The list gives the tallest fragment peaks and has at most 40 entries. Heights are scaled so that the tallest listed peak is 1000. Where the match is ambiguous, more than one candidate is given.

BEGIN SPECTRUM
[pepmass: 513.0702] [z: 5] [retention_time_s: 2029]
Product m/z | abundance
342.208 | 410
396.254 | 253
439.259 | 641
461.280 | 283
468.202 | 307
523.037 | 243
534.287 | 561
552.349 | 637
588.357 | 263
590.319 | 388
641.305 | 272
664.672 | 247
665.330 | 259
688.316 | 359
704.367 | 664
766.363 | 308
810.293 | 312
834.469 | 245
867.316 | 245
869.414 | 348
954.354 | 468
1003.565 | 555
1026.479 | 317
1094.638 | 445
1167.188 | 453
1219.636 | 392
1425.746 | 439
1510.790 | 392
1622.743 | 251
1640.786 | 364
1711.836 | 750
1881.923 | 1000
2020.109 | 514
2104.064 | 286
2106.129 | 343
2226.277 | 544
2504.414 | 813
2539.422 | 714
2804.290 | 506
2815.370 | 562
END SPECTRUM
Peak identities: {"y3 +WKK": 461.28, "y4 +E": 590.32, "y5 +N": 704.37, "y12": 1640.79, "y13 +A": 1711.84, "y15 +GL": 1881.92, "b3 +KVN": 342.21, "b4 +P": 439.26, "b5 +I": 552.35, "b14³⁺": 534.29, "y12-H2O": 1622.74}
Proposed peptide: KVNPIQGLASKWDYEKNEWKK (confidence 99%)
Modifications: none
Molecular formula: C118H181N31O33
Theoretical neutral mass: 2560.3438 Da
Matched intensity: 34%
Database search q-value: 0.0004
From protein: Cytochrome c oxidase subunit 4 isoform 1, mitochondrial (COX4I1, P13073)
Protein's organism: Homo sapiens
Order taken from the database: K1-N3, G7-L8, S10-Y14, E15-K16, W19-K21

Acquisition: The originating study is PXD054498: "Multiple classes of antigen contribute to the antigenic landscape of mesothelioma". The sample was prepared from Homo sapiens. Experimental condition: material: pleural effusion cells; clinical group: epithelioid malignant pleural mesothelioma; extract: HLA class I peptides (W6/32 immunoprecipitation). Was there a digestion step? No, the peptides were measured without protease treatment. For these measurements the instrument was Bruker Daltonics timsTOF series.